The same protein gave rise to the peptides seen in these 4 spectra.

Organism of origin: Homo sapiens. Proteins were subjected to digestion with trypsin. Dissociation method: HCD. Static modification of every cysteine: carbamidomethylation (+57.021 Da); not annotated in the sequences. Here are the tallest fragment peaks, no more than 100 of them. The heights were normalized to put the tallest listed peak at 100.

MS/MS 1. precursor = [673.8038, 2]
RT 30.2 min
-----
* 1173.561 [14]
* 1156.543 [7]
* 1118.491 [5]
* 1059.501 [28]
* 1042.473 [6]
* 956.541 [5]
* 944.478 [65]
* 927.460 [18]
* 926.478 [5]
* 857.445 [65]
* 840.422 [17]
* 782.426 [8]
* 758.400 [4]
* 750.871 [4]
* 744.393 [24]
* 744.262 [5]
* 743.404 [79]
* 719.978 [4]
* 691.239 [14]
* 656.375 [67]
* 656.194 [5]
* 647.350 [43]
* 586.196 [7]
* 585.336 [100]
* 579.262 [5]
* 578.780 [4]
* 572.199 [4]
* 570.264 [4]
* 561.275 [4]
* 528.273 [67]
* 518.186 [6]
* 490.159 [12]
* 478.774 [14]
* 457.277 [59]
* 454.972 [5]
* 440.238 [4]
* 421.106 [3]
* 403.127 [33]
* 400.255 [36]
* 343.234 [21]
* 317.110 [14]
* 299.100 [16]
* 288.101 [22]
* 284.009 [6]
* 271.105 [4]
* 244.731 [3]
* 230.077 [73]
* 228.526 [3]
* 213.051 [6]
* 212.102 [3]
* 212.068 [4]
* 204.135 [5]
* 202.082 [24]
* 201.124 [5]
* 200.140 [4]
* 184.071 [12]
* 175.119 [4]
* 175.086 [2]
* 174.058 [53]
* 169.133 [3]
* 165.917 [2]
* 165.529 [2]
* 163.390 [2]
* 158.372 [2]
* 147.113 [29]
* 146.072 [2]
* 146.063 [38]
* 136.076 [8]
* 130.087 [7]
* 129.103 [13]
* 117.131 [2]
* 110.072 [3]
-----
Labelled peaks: 147.11 (y1+ +K); 343.23 (y3+ +PV); 400.26 (y4+ +G); 457.28 (y5+ +G); 585.34 (y7+ +GA); 656.38 (y8+ +A); 743.40 (y9+ +S); 857.45 (y10+ +N); 944.48 (y11+ +S); 1059.50 (y12+ +D); 1173.56 (y13+ +N); 174.06 (b1+ +(+42.01)-M); 288.10 (b2+ +N); 403.13 (b3+ +D); 490.16 (b4+ +S); 691.24 (b6+ +NS); 129.10 (y1-H2O+); 130.09 (y1-NH3+); 840.42 (y10-NH3+); 926.48 (y11-H2O+); 927.46 (y11-NH3+); 1042.47 (y12-NH3+); 586.20 (b5-H2O+); 744.26 (b7-H2O+); 146.06 (a1+); 184.07 (int. SN-H2O); 202.08 (int. SN); 212.10 (int. GGP); 230.08 (int. ND); 299.10 (int. NDS-H2O); 317.11 (int. NDS)
Best candidate: (+42.01)-MNDSNSAGAGGPVK - 0.99

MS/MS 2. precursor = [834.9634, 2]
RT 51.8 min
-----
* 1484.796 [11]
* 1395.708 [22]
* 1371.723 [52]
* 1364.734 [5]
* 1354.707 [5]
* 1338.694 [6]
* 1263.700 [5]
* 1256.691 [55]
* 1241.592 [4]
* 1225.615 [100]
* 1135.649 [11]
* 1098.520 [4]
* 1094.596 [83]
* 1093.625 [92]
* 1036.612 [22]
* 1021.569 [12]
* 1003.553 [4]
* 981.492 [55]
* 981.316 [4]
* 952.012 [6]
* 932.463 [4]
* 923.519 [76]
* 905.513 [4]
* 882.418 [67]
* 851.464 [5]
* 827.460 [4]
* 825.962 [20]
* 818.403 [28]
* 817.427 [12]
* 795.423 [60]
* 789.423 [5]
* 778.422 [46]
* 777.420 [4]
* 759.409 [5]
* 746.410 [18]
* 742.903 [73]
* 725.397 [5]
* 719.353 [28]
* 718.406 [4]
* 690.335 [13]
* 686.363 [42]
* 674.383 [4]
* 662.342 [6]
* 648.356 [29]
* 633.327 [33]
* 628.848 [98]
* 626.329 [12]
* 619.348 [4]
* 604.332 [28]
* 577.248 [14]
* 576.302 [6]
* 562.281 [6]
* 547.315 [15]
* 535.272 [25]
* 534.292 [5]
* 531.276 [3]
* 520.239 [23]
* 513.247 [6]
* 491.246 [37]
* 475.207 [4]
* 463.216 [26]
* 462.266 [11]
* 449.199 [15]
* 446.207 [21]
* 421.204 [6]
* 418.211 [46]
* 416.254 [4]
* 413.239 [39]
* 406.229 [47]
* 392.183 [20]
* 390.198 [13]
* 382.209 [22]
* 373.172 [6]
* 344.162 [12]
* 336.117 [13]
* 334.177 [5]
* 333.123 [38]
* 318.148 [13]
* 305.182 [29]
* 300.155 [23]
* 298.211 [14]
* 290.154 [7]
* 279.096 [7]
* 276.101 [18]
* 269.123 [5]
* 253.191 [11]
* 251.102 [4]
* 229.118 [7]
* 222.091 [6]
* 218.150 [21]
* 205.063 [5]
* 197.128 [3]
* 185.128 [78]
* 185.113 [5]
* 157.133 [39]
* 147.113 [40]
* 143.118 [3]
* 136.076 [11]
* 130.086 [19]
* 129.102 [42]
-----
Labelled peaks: 147.11 (y1+ +K); 218.15 (y2+ +A); 305.18 (y3+ +S); 406.23 (y4+ +T); 535.27 (y5+ +E); 648.36 (y6+ +L); 795.42 (y7+ +F); 923.52 (y8+ +K); 462.27 (y8++); 1036.61 (y9+ +I); 1093.63 (y10+ +G); 547.32 (y10++); 1256.69 (y11+ +Y); 628.85 (y11++); 1371.72 (y12+ +D); 686.36 (y12++); 1484.80 (y13+ +I); 742.90 (y13++); 778.42 (y14++ +A); 185.13 (b2+ +LA); 298.21 (b3+ +I); 413.24 (b4+ +D); 576.30 (b5+ +Y); 633.33 (b6+ +G); 746.41 (b7+ +I); 1021.57 (b9+ +KF); 1263.70 (b11+ +LE); 1364.73 (b12+ +T); 129.10 (y1-H2O+); 130.09 (y1-NH3+); 777.42 (y7-H2O+); 905.51 (y8-H2O+); 1003.55 (b9-H2O+); 157.13 (a2+); 825.96 (precursor-H2O++); 229.12 (int. ID); 251.10 (int. DY-CO); 279.10 (int. DY); 300.16 (int. AID); 334.18 (int. YGI); 336.12 (int. DYG); 392.18 (int. IDY); 463.22 (int. AIDY); 136.08 (immonium Y)
Best candidate: LAIDYGIKFLETSAK - 0.99
Looks chimeric with: GAM(+15.99)GIMLVYDITNEK, 2+, precursor 835.91. Ions: 276.10 (b3+); 333.12 (b4+); 390.20 (y3+); 446.21 (b5+); 491.25 (y4+); 577.25 (b6+); 604.33 (y5+); 690.34 (b7+); 719.35 (y6+); 882.42 (y7+); 981.49 (y8+); 1225.62 (y10+); 1338.69 (y11+)

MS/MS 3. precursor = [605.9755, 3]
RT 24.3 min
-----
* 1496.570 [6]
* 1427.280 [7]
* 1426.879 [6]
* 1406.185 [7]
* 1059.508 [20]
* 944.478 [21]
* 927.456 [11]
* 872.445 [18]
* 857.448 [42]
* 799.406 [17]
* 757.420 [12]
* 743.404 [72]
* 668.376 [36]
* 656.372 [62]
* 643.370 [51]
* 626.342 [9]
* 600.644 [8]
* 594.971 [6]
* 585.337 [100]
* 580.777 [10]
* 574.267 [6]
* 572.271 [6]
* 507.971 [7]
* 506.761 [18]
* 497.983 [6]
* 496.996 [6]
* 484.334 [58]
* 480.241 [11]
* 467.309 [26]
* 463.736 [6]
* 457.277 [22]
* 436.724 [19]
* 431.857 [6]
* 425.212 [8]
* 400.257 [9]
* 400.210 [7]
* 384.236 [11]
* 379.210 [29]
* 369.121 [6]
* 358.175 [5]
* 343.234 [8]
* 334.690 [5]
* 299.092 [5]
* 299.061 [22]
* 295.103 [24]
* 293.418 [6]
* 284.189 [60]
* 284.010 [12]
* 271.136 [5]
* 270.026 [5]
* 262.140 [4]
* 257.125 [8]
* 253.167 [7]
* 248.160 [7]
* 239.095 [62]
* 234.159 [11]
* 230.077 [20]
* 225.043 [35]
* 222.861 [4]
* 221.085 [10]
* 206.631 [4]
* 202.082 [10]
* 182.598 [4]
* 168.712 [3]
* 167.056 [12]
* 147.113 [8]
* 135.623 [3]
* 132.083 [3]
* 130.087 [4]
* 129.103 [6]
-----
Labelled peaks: 147.11 (y1+ +K); 343.23 (y3+ +PV); 400.26 (y4+ +G); 457.28 (y5+ +G); 585.34 (y7+ +GA); 656.37 (y8+ +A); 743.40 (y9+ +S); 857.45 (y10+ +N); 944.48 (y11+ +S); 1059.51 (y12+ +D); 384.24 (b3+ +LNR); 643.37 (b5+ +KM); 757.42 (b6+ +N); 379.21 (b6++); 872.45 (b7+ +D); 436.72 (b7++); 480.24 (b8++ +S); 580.78 (b10++ +NS); 129.10 (y1-H2O+); 130.09 (y1-NH3+); 927.46 (y11-NH3+); 463.74 (y11-H2O++); 626.34 (b5-NH3+); 202.08 (int. SN); 230.08 (int. ND); 257.13 (int. AGAG)
Best candidate: LNRKMNDSNSAGAGGPVK - 0.99

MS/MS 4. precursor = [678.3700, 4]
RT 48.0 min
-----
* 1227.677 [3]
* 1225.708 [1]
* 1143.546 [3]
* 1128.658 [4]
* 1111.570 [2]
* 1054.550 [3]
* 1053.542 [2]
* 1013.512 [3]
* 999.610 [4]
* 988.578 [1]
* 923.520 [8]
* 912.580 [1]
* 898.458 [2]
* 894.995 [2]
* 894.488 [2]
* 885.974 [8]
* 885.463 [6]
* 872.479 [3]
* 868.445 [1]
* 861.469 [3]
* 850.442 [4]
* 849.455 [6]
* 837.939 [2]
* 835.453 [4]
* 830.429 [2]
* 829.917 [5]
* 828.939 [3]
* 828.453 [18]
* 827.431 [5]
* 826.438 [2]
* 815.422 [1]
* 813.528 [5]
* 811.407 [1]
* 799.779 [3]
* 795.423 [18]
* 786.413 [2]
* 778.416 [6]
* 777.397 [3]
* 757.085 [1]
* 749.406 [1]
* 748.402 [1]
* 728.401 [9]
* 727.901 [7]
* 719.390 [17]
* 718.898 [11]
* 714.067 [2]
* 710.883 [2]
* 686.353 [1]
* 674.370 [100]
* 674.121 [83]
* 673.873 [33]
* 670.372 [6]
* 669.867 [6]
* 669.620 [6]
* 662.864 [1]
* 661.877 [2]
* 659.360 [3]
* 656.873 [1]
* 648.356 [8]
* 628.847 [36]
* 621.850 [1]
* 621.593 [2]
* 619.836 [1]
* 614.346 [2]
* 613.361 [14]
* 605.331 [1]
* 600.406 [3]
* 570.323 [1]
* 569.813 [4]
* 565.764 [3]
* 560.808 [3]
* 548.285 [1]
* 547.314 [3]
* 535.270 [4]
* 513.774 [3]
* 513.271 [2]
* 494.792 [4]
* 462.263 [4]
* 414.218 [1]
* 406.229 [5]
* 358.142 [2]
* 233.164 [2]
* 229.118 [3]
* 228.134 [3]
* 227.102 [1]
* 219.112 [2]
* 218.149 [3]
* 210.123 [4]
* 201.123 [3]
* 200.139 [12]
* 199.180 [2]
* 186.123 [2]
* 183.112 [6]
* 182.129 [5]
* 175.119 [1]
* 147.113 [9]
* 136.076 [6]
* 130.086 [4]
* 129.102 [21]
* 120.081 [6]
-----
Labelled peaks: 147.11 (y1+ +K); 218.15 (y2+ +A); 406.23 (y4+ +TS); 535.27 (y5+ +E); 648.36 (y6+ +L); 795.42 (y7+ +F); 923.52 (y8+ +K); 462.26 (y8++); 547.31 (y10++ +GI); 628.85 (y11++ +Y); 686.35 (y12++ +D); 778.42 (y14++ +AI); 828.45 (y22+++); 621.59 (y22++++); 861.47 (y23+++ +V); 228.13 (b2+ +QV); 728.40 (b6+); 727.90 (b13++); 837.94 (b15++ +YG); 894.49 (b16++ +I); 129.10 (y1-H2O+); 130.09 (y1-NH3+); 201.12 (y2-NH3+); 619.84 (y11-H2O++); 826.44 (y15-NH3++); 210.12 (b2-H2O+); 513.27 (b9-NH3++); 569.81 (b10-NH3++); 605.33 (b11-NH3++); 661.88 (b12-NH3++); 718.90 (b13-H2O++); 719.39 (b13-NH3++); 828.94 (b15-H2O++); 885.97 (b16-NH3++); 200.14 (a2+); 673.87 (precursor-H2O++++); 674.12 (precursor-NH3++++); 229.12 (int. ID); 120.08 (immonium F); 136.08 (immonium Y); 674.37 (precursor-NH3++++ isotope); 895.00 (b16++ isotope)
Best candidate: QVSKERGEKLAIDYGIKFLETSAK - 0.90

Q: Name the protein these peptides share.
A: Ras-related protein Rab-8B (RAB8B, Q92930).

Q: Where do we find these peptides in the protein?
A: QVSKERGEKLAIDYGIKFLETSAK (130-153), LAIDYGIKFLETSAK (139-153), LNRKMNDSNSAGAGGPVK (173-190), MNDSNSAGAGGPVK (177-190).

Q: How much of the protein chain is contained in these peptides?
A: Residues covered: 42; residues in the protein: 207; coverage: 20%.